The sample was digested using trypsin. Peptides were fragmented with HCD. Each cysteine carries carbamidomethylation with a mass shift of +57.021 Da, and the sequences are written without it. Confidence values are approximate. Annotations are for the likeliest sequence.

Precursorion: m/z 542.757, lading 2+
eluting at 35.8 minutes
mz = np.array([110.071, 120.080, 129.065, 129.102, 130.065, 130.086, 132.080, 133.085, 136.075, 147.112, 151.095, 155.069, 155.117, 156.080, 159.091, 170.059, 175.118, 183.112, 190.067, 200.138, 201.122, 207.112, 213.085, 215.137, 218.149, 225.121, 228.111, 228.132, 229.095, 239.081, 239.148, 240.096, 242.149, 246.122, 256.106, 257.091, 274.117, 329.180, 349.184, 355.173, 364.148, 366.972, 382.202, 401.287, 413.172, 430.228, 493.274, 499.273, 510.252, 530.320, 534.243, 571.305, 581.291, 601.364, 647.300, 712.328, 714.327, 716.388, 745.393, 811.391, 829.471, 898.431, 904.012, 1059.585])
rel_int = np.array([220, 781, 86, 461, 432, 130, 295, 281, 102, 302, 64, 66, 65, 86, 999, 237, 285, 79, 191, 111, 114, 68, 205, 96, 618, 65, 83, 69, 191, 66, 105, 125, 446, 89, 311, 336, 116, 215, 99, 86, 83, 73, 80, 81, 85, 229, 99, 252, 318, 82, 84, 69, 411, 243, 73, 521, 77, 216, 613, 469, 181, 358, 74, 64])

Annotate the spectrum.
imm W (159.091); y2+ (218.149); y6+ (712.328); y7+ (811.391); y1-H2O+ (129.102); y5+ (581.291); y8+ (898.431); y4+ (510.252); b2-H2O+ (256.106); y1+ (147.112); y3-H2O+ (329.180); y1-NH3+ (130.086); b2+ (274.117); y2-NH3+ (201.122); y2-H2O+ (200.138); imm Y (136.075); a2+ (246.122); b3-H2O+ (355.173); precursor-NH3++ (534.243); int AYE (364.148)

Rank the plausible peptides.
* WSVMAYEAK | 99%

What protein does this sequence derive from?
Diacylglycerol kinase delta (DGKD, Q16760), residues 446 to 454.

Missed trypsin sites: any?
Missed sites: 0.

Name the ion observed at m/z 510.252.
Assignment for m/z 510.252: y4+, i.e. the last 4 residues (YEAK), charge 1+.

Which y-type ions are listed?
y1, y2, y4, y5, y6, y7 and y8.